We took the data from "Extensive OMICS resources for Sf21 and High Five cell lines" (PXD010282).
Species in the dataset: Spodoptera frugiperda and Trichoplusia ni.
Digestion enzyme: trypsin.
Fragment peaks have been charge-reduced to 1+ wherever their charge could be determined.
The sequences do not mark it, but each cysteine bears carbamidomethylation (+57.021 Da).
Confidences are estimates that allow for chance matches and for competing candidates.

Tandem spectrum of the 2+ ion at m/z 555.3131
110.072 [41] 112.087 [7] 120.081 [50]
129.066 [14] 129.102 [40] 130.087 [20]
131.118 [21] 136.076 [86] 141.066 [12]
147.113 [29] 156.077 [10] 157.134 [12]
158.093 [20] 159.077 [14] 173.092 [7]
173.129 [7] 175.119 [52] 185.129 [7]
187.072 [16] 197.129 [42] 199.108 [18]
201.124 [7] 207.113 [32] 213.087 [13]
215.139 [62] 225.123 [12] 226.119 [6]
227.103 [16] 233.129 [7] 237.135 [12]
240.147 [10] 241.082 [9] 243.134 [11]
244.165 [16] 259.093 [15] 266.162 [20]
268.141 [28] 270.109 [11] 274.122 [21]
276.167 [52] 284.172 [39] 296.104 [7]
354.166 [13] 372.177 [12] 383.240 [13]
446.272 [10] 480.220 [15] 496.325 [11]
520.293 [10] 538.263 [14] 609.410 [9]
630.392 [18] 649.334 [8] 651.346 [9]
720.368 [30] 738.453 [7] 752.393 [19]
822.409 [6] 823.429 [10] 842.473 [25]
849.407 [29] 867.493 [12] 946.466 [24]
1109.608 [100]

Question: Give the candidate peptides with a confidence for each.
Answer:
1) EIEELLVHK (almost certain, 99%)

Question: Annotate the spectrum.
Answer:
215.139	a2
110.072	Imm-H
129.102	y1-18
284.172	y2
147.113	y1
130.087	y1-17
266.162	y2-18
383.240	y3
354.166	b3-18
225.123	b2-18
372.177	b3
867.493	y7
243.134	b2
496.325	y4
609.410	y5
738.453	y6

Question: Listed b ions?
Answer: b2 and b3.

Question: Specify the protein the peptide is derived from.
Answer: non-specific serine/threonine protein kinase (LOC118281939, A0A2H1WZB5, Spodoptera frugiperda), residues 113 to 121.

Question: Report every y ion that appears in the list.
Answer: y1, y2, y3, y4, y5, y6 and y7.

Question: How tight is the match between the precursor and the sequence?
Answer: Theory gives m/z 555.3137; the error is then -1.1 ppm.